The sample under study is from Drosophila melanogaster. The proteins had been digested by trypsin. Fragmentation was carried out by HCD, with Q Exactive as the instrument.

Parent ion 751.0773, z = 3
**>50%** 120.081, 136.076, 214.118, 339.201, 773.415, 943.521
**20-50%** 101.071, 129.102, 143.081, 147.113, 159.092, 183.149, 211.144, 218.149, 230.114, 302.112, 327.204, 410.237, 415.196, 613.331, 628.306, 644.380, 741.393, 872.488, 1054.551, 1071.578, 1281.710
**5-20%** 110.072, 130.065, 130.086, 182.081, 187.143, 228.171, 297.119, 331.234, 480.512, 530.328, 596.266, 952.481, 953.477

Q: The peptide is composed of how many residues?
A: Number of residues: 20.

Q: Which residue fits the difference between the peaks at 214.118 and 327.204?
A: Delta = 113.086; match: leucine or isoleucine (L/I) (residue mass 113.084).

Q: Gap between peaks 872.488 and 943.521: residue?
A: Difference 71.033, in line with alanine (A) (residue mass 71.037).

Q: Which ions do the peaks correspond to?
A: 147.113 -> y1 | 218.149 -> y2 | 331.234 -> y3 | 530.328 -> y5 | 644.380 -> y6 | 773.415 -> y7 | 872.488 -> y8 | 943.521 -> y9 | 1071.578 -> y10 | 1281.710 -> y12 | 214.118 -> b2 | 327.204 -> b3 | 628.306 -> b5 | 741.393 -> b6 | 129.102 -> y1-H2O | 130.086 -> y1-NH3 | 1054.551 -> y10-NH3 | 952.481 -> b8-H2O | 953.477 -> b8-NH3 | 183.149 -> int(PL-CO) | 211.144 -> int(PL) | 230.114 -> int(TQ) | 302.112 -> int(WD) | 339.201 -> int(QPL) | 410.237 -> int(PLQA) | 415.196 -> int(IWD) | 101.071 -> Q immonium | 159.092 -> W immonium

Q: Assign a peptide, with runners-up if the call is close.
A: VNIWDLTQPLQAVENAQLAK
Certainty: 99%

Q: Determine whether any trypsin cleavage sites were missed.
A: No missed cleavages.

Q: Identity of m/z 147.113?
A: m/z 147.113 = y1; the last residue (K), charge 1+.